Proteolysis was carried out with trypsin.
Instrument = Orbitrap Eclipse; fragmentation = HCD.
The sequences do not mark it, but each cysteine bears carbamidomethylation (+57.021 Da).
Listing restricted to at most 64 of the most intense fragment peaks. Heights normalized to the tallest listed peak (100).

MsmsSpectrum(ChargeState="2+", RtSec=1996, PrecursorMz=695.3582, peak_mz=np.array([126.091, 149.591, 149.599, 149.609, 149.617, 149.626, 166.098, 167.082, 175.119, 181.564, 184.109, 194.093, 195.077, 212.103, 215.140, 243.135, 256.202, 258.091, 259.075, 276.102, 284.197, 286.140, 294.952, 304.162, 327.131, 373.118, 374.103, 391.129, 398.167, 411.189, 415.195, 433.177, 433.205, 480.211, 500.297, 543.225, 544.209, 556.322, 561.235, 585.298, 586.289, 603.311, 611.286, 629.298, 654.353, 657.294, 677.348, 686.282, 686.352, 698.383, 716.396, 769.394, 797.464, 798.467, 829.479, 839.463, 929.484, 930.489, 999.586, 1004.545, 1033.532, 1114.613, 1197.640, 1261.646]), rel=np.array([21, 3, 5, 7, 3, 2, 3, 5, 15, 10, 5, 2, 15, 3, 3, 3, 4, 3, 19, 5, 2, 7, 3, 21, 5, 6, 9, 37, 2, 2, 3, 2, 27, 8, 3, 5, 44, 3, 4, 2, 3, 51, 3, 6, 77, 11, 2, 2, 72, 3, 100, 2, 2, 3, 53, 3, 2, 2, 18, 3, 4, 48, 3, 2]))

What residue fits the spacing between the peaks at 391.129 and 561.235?
The residue mass of lysine (K) with acetylation is 170.106, which matches the gap of 170.106.

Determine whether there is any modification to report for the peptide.
Yes, it carries oxidation on M2, acetylation on K4 and acetylation on K7.

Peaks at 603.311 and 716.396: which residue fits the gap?
The difference is 113.085, which corresponds to leucine or isoleucine (L/I), residue mass 113.084.

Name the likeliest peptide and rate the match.
QM(ox)DK(ac)ILK(ac)EER
ID confidence: good, 90%

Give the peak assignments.
175.12  y1+ +R
304.16  y2+ +E
433.21  y3+ +E
603.31  y4+ +K(ac)
716.40  y5+ +L
829.48  y6+ +I
999.59  y7+ +K(ac)
500.30  y7++
1114.61  y8+ +D
1261.65  y9+ +M(ox)
276.10  b2+ +QM(ox)
391.13  b3+ +D
561.24  b4+ +K(ac)
415.20  y3-H2O+
585.30  y4-H2O+
586.29  y4-NH3+
698.38  y5-H2O+
212.10  b2-CH4SO+
258.09  b2-H2O+
259.08  b2-NH3+
327.13  b3-CH4SO+
373.12  b3-H2O+
374.10  b3-NH3+
543.23  b4-H2O+
544.21  b4-NH3+
657.29  b5-NH3+
769.39  b6-H2O+
686.35  precursor-H2O++
256.20  internal-K(ac)I-CO
284.20  internal-K(ac)I
286.14  internal-DK(ac)
433.18  internal-M(ox)DK(ac)
126.09  imm(K(ac)-NH3)

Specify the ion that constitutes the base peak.
m/z 716.396 represents y5+, namely the last 5 residues (LKEER), charge 1+.

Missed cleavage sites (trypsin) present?
Missed cleavages: none.

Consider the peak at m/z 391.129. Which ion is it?
For m/z 391.129, the assignment is b3+: the first 3 residues (QMD), charge 1+.

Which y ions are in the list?
y1, y2, y3, y4, y5, y6, y7, y8 and y9.